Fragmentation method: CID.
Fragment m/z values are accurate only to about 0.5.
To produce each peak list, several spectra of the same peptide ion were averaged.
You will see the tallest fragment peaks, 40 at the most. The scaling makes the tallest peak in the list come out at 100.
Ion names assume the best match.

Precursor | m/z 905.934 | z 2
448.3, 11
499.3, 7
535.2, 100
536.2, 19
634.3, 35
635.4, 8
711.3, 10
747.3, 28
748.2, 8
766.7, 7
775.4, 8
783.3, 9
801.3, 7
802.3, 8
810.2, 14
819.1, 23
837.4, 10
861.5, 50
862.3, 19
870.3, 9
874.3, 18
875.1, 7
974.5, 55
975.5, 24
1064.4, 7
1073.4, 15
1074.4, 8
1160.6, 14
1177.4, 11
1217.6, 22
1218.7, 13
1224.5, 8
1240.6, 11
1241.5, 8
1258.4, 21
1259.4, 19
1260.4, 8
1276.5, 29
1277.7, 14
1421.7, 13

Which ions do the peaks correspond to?
y4 = 448.3 | y5 = 535.2 | y5 isotope = 536.2 | y6 = 634.3 | y6 isotope = 635.4 | y14++ = 711.3 | y7 = 747.3 | y7 isotope = 748.2 | y15++ = 775.4 | y16++ = 819.1 | b9 = 837.4 | y8 = 861.5 | y9 = 974.5 | y9 isotope = 975.5 | b11 = 1064.4 | y10 = 1073.4 | y10 isotope = 1074.4 | y11 = 1160.6 | b12 = 1177.4 | y12 = 1217.6 | y12 isotope = 1218.7 | b13 = 1276.5 | b13 isotope = 1277.7 | y14 = 1421.7

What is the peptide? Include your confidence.
SSSQGM[Oxidation]GSVLNLVSTDGR (prob. 0.99)

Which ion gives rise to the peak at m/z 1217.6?
Identity of m/z 1217.6: y12 - the last 12 residues (GSVLNLVSTDGR), charge 1+.

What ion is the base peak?
m/z 535.2 is assigned as y5, that is, the last 5 residues (STDGR), charge 1+.

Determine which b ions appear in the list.
b9, b11, b12 and b13.

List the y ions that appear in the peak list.
y4, y5, y6, y7, y8, y9, y10, y11, y12, y14, y15 and y16.